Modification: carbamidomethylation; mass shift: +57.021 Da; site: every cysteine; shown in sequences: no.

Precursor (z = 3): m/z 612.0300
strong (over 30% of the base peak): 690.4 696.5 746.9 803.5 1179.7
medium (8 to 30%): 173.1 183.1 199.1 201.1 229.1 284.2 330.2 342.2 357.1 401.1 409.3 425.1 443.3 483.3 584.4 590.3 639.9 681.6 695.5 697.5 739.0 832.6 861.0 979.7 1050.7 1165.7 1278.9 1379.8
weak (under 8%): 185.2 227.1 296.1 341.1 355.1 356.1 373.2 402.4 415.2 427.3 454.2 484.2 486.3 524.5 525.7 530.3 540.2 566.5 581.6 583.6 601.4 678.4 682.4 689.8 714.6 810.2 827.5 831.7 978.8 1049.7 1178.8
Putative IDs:
1. LDLITVEAFK[Label:13C(6)15N(2)]PILSTR[Label:13C(6)15N(4)], probability 0.99
Mods: a heavy SILAC label on K10 and a heavy SILAC label on R16
Molecular formula: C72[13C]12H142N14[15N]6O24
Theoretical neutral mass: 1833.0731 Da
Mass error: -2.7 ppm
Matched intensity: 63%
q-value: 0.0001
Protein match: Proteasome assembly chaperone 1 (PSMG1, O95456)
Protein positions: 242-257
Species: Homo sapiens
Precursor neutral mass: 1833.068 Da
Peaks accounted for:
| m/z | ion |
|---|---|
| 185.2 | y1 |
| 229.1 | b2 |
| 342.2 | b3 |
| 373.2 | y3 |
| 486.3 | y4 |
| 590.3 | y10^2+ |
| 639.9 | y11^2+ |
| 678.4 | y6-H2O |
| 681.6 | y12-H2O^2+ |
| 690.4 | y12^2+ |
| 696.5 | y6 |
| 697.5 | y6 M+1 |
| 746.9 | y13^2+ |
| 803.5 | y14^2+ |
| 832.6 | y7 |
| 861.0 | y15^2+ |
| 979.7 | y8 |
| 1050.7 | y9 |
| 1179.7 | y10 |
| 1278.9 | y11 |
| 1379.8 | y12 |

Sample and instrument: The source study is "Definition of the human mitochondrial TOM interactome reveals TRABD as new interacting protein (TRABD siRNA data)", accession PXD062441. The biological source of the sample is Homo sapiens. Conditions of this sample: strain: HEK293 Flp-In T-REx; material: whole cell lysate; medium: SILAC DMEM high glucose with 10% dialyzed FBS; time: 72 h after siRNA transfection; silac mix: TRABD siRNA versus non-targeting siRNA. The proteins were cleaved with trypsin. These are HCD spectra acquired on Orbitrap Ascend. Fragment m/z values are accurate only to about 0.5.